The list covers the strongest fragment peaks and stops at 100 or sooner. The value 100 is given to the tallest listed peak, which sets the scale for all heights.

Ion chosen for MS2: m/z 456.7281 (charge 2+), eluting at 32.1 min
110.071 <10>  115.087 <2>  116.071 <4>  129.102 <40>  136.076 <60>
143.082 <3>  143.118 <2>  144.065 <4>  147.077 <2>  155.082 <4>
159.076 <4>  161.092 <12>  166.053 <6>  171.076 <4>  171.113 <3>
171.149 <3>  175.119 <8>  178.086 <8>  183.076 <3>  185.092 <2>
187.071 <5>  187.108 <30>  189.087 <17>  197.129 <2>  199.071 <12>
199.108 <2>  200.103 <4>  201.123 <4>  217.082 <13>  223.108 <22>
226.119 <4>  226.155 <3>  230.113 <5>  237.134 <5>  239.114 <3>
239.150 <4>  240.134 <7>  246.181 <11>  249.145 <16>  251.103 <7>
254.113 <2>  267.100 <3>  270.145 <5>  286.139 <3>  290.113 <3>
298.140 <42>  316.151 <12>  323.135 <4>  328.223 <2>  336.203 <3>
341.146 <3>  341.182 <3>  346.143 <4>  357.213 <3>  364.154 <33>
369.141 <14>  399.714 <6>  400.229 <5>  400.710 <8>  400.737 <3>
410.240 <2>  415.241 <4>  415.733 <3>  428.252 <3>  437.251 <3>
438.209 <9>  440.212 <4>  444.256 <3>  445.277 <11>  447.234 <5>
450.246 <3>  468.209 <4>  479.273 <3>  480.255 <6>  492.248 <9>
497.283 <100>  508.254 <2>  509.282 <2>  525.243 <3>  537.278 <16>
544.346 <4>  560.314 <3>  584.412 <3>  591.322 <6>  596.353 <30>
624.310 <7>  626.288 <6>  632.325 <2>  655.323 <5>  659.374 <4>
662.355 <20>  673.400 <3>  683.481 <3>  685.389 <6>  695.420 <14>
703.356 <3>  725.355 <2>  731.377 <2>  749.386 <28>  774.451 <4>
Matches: {"YSGLKPTM[+15.9949]": "99%"}
PTMs: oxidation on M8
Formula: C40H65N9O13S
Precursor mass error: -0.7 ppm
Intensity explained: 24%
Species: Homo sapiens
Assignments:
166.053	y1
267.100	y2
364.154	y3
492.248	y4
662.355	y6
749.386	y7
251.103	b2
346.143	y3-H2O
428.252	y4-CH4SO
685.389	y7-CH4SO
731.377	y7-H2O
290.113	b3-H2O
223.108	a2
136.076	imm Y

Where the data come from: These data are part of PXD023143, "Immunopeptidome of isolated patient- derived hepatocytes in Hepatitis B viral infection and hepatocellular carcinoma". Sample from Homo sapiens. Experimental condition: extract: HLA-I bound peptides (immunoprecipitation). Take into account that no protease digestion was applied to these peptides. The spectra come from Orbitrap Fusion Lumos, and fragmentation was by HCD.